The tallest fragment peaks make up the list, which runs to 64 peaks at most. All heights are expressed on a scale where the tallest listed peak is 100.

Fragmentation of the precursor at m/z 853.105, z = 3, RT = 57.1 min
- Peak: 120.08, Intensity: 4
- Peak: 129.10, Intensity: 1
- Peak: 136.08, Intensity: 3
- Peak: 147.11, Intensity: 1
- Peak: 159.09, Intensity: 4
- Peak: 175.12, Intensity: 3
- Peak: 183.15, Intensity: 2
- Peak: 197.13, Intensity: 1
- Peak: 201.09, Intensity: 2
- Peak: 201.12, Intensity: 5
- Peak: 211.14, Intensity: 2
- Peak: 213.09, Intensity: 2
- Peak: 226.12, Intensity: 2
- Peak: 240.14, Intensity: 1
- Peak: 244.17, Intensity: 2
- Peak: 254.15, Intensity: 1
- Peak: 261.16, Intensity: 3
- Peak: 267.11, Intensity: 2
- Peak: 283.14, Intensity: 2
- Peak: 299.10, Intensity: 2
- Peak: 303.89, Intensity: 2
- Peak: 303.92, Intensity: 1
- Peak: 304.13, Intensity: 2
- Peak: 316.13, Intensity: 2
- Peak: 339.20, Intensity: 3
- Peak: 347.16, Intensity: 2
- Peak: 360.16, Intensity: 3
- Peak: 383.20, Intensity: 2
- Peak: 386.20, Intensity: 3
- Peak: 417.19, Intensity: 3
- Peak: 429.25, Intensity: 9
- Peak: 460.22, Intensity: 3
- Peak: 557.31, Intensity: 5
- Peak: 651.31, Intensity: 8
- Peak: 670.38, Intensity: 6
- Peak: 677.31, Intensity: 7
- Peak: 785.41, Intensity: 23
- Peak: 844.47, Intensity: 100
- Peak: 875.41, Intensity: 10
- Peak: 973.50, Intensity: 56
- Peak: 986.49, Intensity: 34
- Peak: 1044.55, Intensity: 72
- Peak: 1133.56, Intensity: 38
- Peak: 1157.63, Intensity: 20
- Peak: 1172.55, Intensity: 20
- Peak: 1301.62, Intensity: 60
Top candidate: RLATDLDNSWEVLAEPIQTVMR
Match confidence: very high, 99%
Modified residues: none
Calculated monoisotopic mass: 2556.3006 Da
Backbone bonds with an ion: 11 of 21
Observed mass: 2556.293 Da
Identified fragments:
| m/z | ion |
|---|---|
| 175.12 | y1 |
| 844.47 | y7 |
| 973.50 | y8 |
| 1044.55 | y9 |
| 1157.63 | y10 |
| 557.31 | b5 |
| 670.38 | b6 |
| 785.41 | b7 |
| 986.49 | b9 |
| 1172.55 | b10 |
| 1301.62 | b11 |
| 651.31 | b11++ |
| 183.15 | internal PI-CO |
| 201.09 | internal AE |
| 201.12 | internal TV |
| 211.14 | internal PI |
| 316.13 | internal WE |
| 339.20 | internal PIQ |
| 460.22 | internal QTVM |
| 159.09 | Imm-W |

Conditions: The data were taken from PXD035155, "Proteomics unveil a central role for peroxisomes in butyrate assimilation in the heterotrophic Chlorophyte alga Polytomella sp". The sample is from Polytomella sp. SAG 198.80. Conditions of this sample: strain: SAG 198.80; material: cells; medium: HBP medium with butyrate (1 gC/L); time: exponential growth phase. Proteolysis was carried out with trypsin. Analysis was carried out on Q Exactive HF.